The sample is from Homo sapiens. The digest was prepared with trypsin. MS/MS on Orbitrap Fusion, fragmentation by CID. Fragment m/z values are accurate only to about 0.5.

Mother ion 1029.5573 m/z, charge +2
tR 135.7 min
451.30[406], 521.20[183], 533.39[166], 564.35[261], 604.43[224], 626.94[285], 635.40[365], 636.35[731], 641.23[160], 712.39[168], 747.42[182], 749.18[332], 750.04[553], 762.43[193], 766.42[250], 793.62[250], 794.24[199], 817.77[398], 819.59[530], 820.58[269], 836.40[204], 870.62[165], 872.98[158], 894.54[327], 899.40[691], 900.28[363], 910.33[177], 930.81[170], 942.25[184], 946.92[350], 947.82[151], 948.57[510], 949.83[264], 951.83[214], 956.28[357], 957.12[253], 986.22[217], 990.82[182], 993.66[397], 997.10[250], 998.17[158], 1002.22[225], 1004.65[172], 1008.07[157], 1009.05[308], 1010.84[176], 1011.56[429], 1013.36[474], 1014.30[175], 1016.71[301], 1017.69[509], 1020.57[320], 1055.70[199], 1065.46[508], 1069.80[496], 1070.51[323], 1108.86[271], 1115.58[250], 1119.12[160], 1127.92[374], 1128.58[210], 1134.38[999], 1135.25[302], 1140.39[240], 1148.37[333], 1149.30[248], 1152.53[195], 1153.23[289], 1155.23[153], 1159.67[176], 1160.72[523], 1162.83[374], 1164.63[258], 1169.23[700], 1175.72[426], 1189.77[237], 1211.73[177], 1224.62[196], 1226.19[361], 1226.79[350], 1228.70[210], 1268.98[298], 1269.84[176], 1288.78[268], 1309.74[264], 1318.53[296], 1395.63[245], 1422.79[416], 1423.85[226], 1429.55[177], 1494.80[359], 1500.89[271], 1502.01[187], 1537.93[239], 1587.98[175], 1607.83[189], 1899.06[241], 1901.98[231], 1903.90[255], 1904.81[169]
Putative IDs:
1. (tmtpro)-TDDLSNDVC(cam)AVLK(tmtpro) (prob. 99%)
Modifications: a TMTpro tag on the N-terminus, carbamidomethylation on C9 and a TMTpro tag on K13; Chemical formula: C75[13C]14H150N18[15N]4O30S; Calculated monoisotopic mass: 2057.0960 Da; Precursor error: +2.0 ppm; Intensity explained: 19%; Backbone bonds with an ion: 9 of 12; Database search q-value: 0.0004; Organism: Homo sapiens; Measured neutral mass: 2057.100 Da
Interpreted peaks: y1 (451.30), b2 (521.20), y2 (564.35), b3 (636.35), b5 (836.40), y5 (894.54), y6 (993.66), prec-H2O^2+ (1020.57), b7 (1065.46), b8 (1164.63), y9 (1309.74), b10 (1395.63), y10 (1422.79), y10 isotope (1423.85), b11 (1494.80), y11 (1537.93), b12 (1607.83)